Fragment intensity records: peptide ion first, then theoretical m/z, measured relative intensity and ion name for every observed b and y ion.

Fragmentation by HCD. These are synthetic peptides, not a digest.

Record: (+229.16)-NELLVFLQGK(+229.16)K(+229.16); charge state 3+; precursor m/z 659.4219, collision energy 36
- 344.213 <0.250> b1
- 367.270 <0.070> y2^2+
- 376.276 <0.470> y1
- 395.781 <0.240> y3^2+
- 459.810 <0.330> y4^2+
- 473.256 <0.610> b2
- 516.352 <0.230> y5^2+
- 586.340 <0.700> b3
- 589.887 <0.520> y6^2+
- 639.421 <0.370> y7^2+
- 695.963 <0.370> y8^2+
- 699.424 <1.000> b4
- 733.534 <0.080> y2
- 752.505 <0.320> y9^2+
- 790.555 <0.500> y3
- 798.492 <0.920> b5
- 800.995 <0.140> b10^2+
- 817.026 <0.210> y10^2+
- 918.614 <0.430> y4
- 945.561 <0.480> b6
- 1031.698 <0.310> y5
- 1058.645 <0.180> b7
- 1178.766 <0.410> y6
- 1186.703 <0.070> b8
- 1277.835 <0.200> y7
- 1390.919 <0.080> y8

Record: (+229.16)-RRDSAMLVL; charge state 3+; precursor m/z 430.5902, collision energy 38
- 132.102 <0.240> y1
- 231.170 <0.050> y2
- 271.690 <0.050> b2^2+
- 329.203 <0.070> b3^2+
- 344.254 <0.020> y3
- 372.719 <0.070> b4^2+
- 386.271 <0.010> b1
- 408.238 <0.350> b5^2+
- 452.750 <0.030> y8^2+
- 473.758 <1.000> b6^2+
- 530.300 <0.310> b7^2+
- 579.834 <0.020> b8^2+
- 815.469 <0.020> b5
- 946.509 <0.040> b6
- 1059.593 <0.010> b7

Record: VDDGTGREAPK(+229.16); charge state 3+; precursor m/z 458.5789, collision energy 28
- 215.103 <0.160> b2
- 237.168 <0.090> y2^2+
- 330.130 <0.040> b3
- 376.276 <0.040> y1
- 387.151 <0.020> b4
- 443.769 <0.070> y6^2+
- 473.328 <0.290> y2
- 494.293 <0.070> y7^2+
- 522.804 <0.360> y8^2+
- 544.366 <0.010> y3
- 580.317 <0.940> y9^2+
- 637.831 <1.000> y10^2+
- 901.401 <0.020> b9

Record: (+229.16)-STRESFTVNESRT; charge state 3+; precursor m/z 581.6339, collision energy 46
- 120.066 <0.130> y1
- 276.167 <0.110> y2
- 287.679 <0.390> b3^2+
- 317.202 <0.310> b1
- 352.200 <0.170> b4^2+
- 363.199 <1.000> y3
- 395.716 <0.190> b5^2+
- 418.250 <0.310> b2
- 469.251 <0.210> b6^2+
- 492.241 <0.150> y4
- 519.775 <0.630> b7^2+
- 569.309 <0.300> b8^2+
- 574.351 <0.020> b3
- 606.284 <0.490> y5
- 626.330 <0.600> b9^2+
- 663.326 <0.040> y11^2+
- 690.852 <0.170> b10^2+
- 705.353 <0.550> y6
- 713.850 <0.020> y12^2+
- 734.367 <0.130> b11^2+
- 790.426 <0.040> b5
- 806.400 <0.230> y7
- 937.494 <0.030> b6
- 953.469 <0.100> y8
- 1038.542 <0.080> b7
- 1040.501 <0.090> y9
- 1137.610 <0.020> b8
- 1169.543 <0.060> y10
- 1251.653 <0.020> b9

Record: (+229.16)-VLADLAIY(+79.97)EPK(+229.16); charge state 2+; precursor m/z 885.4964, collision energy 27
- 329.239 <0.430> b1
- 376.276 <0.080> y1
- 442.323 <0.320> b2
- 473.328 <1.000> y2
- 513.360 <0.260> b3
- 602.371 <0.170> y3
- 628.387 <0.870> b4
- 741.471 <0.440> b5
- 812.508 <0.430> b6
- 925.592 <0.350> b7
- 958.485 <0.330> y5
- 1029.522 <0.410> y6
- 1142.606 <0.430> y7
- 1168.622 <0.100> b8
- 1257.633 <0.130> y8
- 1297.664 <0.330> b9
- 1328.670 <0.140> y9
- 1441.754 <0.170> y10

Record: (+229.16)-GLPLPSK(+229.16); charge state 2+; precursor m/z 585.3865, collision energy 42
- 287.192 <1.000> b1
- 376.276 <0.250> y1
- 400.276 <0.670> b2
- 463.308 <0.080> y2
- 497.328 <0.090> b3
- 560.361 <0.780> y3
- 610.413 <0.150> b4
- 673.445 <0.060> y4
- 770.497 <0.190> y5
- 883.581 <0.010> y6

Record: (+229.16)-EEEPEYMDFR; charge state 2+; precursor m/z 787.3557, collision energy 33
- 175.119 <0.130> y1
- 322.187 <1.000> y2
- 359.213 <0.110> b1
- 437.214 <0.020> y3
- 488.255 <0.120> b2
- 617.298 <0.240> b3
- 714.351 <0.020> b4
- 731.318 <0.060> y5
- 843.393 <0.150> b5
- 957.413 <0.120> y7
- 1006.457 <0.050> b6
- 1086.456 <0.030> y8
- 1137.497 <0.020> b7
- 1215.499 <0.030> y9
- 1252.524 <0.180> b8
- 1399.593 <0.010> b9

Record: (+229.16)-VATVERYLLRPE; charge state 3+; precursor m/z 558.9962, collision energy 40
- 245.113 <1.000> y2
- 329.239 <0.333> b1
- 400.276 <0.375> b2
- 401.214 <0.125> y3
- 443.271 <0.375> b6^2+
- 473.777 <0.292> y7^2+
- 501.323 <0.875> b3
- 514.298 <0.375> y4
- 524.803 <0.083> b7^2+
- 581.345 <0.292> b8^2+
- 600.392 <0.292> b4
- 627.382 <0.333> y5
- 637.887 <0.417> b9^2+
- 673.875 <0.167> y11^2+
- 729.434 <0.250> b5
- 790.446 <0.500> y6